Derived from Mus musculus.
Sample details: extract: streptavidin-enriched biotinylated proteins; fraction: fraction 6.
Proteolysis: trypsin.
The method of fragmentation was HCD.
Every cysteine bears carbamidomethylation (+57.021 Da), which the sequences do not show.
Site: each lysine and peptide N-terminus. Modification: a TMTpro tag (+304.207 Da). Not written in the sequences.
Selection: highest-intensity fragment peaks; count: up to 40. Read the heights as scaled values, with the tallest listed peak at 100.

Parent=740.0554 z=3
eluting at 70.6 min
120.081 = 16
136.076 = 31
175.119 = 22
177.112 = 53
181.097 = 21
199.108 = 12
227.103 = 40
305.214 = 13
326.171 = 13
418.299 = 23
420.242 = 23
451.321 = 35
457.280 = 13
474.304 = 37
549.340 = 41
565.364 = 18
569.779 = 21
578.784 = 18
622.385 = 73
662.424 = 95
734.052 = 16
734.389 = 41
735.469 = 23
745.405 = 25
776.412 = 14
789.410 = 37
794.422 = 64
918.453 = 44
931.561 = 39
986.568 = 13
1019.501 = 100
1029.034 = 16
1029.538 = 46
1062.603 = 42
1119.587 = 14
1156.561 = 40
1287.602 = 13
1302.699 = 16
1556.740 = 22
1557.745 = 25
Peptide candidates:
1. IMLPTAMHTEAEDVSLR - very strong
Modifications: only the fixed ones
Elemental formula: C89[13C]7H161N23[15N]2O30S2
Calculated mass: 2217.1458 Da
Precursor error: -0.7 ppm
Matched intensity: 58%
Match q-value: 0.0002
Order not fixed by the main ion series: P4-A6, A11-D13, V14-L16
Peak assignments:
175.12 → y1
181.10 → int(PT-H2O)
199.11 → int(PT)
305.21 → intact tag
418.30 → b1
457.28 → y4-NH3
474.30 → y4
549.34 → b2
569.78 → y10-H2O²⁺
578.78 → y10²⁺
662.42 → b3
734.05 → precursor-H2O³⁺
734.39 → precursor-H2O³⁺ iso1
789.41 → y7
918.45 → y8
931.56 → b6
1019.50 → y9
1062.60 → b7
1156.56 → y10
1287.60 → y11
1556.74 → y14
1557.75 → y14 iso1